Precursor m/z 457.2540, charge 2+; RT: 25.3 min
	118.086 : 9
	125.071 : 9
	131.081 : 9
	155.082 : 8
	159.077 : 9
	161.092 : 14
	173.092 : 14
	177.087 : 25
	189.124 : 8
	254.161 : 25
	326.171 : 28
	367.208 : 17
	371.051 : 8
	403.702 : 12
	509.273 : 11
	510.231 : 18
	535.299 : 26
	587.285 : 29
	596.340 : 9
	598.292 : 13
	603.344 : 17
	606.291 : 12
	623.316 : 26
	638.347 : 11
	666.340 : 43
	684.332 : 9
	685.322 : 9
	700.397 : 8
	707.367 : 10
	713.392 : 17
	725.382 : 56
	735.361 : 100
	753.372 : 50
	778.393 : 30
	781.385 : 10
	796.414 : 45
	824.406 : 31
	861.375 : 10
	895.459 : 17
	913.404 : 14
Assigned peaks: y1 +V (118.086), y2 +A (189.124), b6 (596.340), b7 +E (725.382), b8 +A (796.414), b7-H2O (707.367)
ID: TPKPATEAV, 80%
Probable co-eluting peptide: RPPPSMSAA, 2+, precursor 457.23. Ions: y2 (161.092), b2 (254.161), b5 (535.299), b6 (666.340), b7 (753.372), b8 (824.406)

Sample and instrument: The sample is from Homo sapiens. Conditions of this sample: material: primary tumor tissue (large intestine); clinical group: mucinous adenocarcinoma; extract: HLA class I peptides (W6/32 immunoprecipitation). Proteolytic digestion was not part of the sample preparation. Instrument used: Orbitrap Ascend.